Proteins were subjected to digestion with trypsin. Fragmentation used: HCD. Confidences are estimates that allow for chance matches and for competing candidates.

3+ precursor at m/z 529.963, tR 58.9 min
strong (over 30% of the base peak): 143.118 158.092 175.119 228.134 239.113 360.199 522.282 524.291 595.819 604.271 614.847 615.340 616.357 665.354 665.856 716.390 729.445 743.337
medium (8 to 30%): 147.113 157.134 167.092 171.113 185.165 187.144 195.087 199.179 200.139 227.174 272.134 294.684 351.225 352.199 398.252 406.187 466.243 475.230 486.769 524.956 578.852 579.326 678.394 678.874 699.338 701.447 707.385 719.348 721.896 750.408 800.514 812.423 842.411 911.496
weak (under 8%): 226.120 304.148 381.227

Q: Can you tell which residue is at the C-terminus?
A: Arginine, i.e. R.

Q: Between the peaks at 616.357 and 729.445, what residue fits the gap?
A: The residue mass of leucine or isoleucine (L/I) is 113.084, which matches the gap of 113.088.

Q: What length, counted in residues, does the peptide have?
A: 15 amino acid residues.

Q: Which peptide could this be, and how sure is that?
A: AGLRFALVREDAGGR, confident, 99%

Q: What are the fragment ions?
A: int GL-CO (143.118), y1-NH3 (158.092), int GL (171.113), y1 (175.119), y3-NH3 (272.134), y4 (360.199), b4-NH3 (381.227), b4 (398.252), y5 (475.230), y9++ (486.769), y10++ (522.282), p-NH3+++ (524.291), y11++ (595.819), y6 (604.271), b11++ (614.847), b6 (616.357), y12-NH3++ (665.354), y12-NH3++ isotope (665.856), b13++ (678.874), a7 (701.447), b14++ (707.385), y13-NH3++ (721.896), b7 (729.445), y7-NH3 (743.337), y14-NH3++ (750.408), y8-NH3 (842.411)

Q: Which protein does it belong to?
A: Alpha-1-B glycoprotein (A1BG, F6VJR6), residues 340 to 354.